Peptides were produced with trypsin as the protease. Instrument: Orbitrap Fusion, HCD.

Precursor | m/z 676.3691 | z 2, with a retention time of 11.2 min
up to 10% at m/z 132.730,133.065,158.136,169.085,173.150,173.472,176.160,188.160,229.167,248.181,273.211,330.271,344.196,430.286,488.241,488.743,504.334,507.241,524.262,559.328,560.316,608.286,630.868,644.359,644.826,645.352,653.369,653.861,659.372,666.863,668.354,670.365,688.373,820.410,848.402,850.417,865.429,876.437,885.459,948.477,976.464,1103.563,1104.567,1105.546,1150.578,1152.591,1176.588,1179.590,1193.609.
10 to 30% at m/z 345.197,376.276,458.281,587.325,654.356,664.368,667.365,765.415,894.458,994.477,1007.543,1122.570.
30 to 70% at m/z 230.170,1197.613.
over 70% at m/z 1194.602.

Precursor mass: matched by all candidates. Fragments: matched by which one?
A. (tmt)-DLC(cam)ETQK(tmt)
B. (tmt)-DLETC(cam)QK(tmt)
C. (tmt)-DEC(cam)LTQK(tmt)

Answer: B ((tmt)-DLETC(cam)QK(tmt)).

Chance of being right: 99%
Annotated peaks:
  230.17 tag ion
  345.20 b1
  376.28 y1
  430.29 a2
  458.28 b2
  504.33 y2
  559.33 a3
  587.33 b3
  664.37 y3
  667.37 precursor-H2O²⁺
  670.37 b4-H2O
  688.37 b4
  765.42 y4
  820.41 a5
  848.40 b5
  876.44 y5-H2O
  894.46 y5
  976.46 b6
  1007.54 y6